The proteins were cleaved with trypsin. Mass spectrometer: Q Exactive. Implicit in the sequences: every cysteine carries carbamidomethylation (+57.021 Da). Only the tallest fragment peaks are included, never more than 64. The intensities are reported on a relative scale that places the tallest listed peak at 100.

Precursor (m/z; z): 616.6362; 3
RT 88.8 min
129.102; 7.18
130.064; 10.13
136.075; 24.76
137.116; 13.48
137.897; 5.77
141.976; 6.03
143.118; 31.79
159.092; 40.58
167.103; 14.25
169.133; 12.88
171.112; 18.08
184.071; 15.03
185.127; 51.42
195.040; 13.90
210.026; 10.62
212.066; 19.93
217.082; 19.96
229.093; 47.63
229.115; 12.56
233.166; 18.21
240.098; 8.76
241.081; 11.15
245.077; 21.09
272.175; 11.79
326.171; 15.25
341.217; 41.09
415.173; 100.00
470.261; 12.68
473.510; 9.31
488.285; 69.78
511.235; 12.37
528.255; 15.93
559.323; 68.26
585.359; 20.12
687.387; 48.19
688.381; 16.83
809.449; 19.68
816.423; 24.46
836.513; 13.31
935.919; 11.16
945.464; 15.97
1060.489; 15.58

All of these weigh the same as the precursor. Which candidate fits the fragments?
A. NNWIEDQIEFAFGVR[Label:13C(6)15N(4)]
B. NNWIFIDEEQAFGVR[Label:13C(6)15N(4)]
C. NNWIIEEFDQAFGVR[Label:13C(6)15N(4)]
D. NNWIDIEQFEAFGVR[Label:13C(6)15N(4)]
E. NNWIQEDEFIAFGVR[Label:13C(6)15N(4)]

Answer: B, NNWIFIDEEQAFGVR[Label:13C(6)15N(4)].

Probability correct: 99%
Explained peaks: {"159.092": "immonium W", "171.112": "y3++", "185.127": "y1+", "212.066": "b2-NH3+", "217.082": "internal DE-CO", "229.093": "b2+", "245.077": "internal DE", "341.217": "y3+", "415.173": "b3+", "488.285": "y4+", "511.235": "b4-NH3+", "528.255": "b4+", "559.323": "y5+", "687.387": "y6+", "816.423": "y7+", "945.464": "y8+", "1060.489": "y9+"}